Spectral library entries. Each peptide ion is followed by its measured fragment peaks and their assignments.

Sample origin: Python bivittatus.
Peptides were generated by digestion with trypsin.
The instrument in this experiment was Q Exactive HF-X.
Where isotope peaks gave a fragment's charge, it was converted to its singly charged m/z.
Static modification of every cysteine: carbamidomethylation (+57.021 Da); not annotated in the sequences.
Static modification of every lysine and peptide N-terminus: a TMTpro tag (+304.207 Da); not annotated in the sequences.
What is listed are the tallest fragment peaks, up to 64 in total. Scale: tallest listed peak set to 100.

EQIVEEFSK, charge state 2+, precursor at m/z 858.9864
ion at 110.072, 2
ion at 120.081, 1 immonium F
ion at 173.150, 2
ion at 175.119, 1
ion at 179.170, 3
ion at 214.155, 1
ion at 230.170, 19
ion at 232.177, 4
ion at 233.180, 9
ion at 248.194, 1
ion at 305.214, 12 cleaved tag
ion at 323.225, 1
ion at 331.209, 2
ion at 388.288, 4
ion at 406.262, 6 a1
ion at 434.257, 28 b1
ion at 451.283, 1
ion at 451.320, 19 y1
ion at 534.321, 4 a2
ion at 538.352, 22 y2
ion at 548.374, 1
ion at 562.316, 35 b2
ion at 612.332, 1
ion at 647.405, 11 a3
ion at 675.400, 35 b3
ion at 685.421, 18 y3
ion at 746.474, 3 a4
ion at 774.468, 26 b4
ion at 795.435, 3
ion at 796.454, 2 y4-H2O
ion at 814.464, 14 y4
ion at 816.763, 2
ion at 875.516, 2 a5
ion at 887.450, 1
ion at 903.511, 21 b5
ion at 925.495, 4 y5-H2O
ion at 943.507, 21 y5
ion at 1004.556, 3 a6
ion at 1032.553, 25 b6
ion at 1042.574, 20 y6
ion at 1127.592, 1
ion at 1151.629, 3 a7
ion at 1155.658, 7 y7
ion at 1179.621, 12 b7
ion at 1248.646, 1 b8-H2O
ion at 1265.703, 1 y8-H2O
ion at 1266.656, 7 b8
ion at 1283.716, 6 y8
ion at 1284.670, 1
ion at 1331.677, 2
ion at 1412.761, 4
ion at 1484.792, 3
ion at 1487.808, 6
ion at 1526.812, 2
ion at 1538.813, 7
ion at 1541.820, 2
ion at 1542.829, 6
ion at 1555.830, 41
ion at 1560.846, 71
ion at 1698.955, 5
ion at 1716.967, 100 p
ion at 2222.139, 2
ion at 2287.151, 1
ion at 2419.212, 1
Estimated confidence: 99%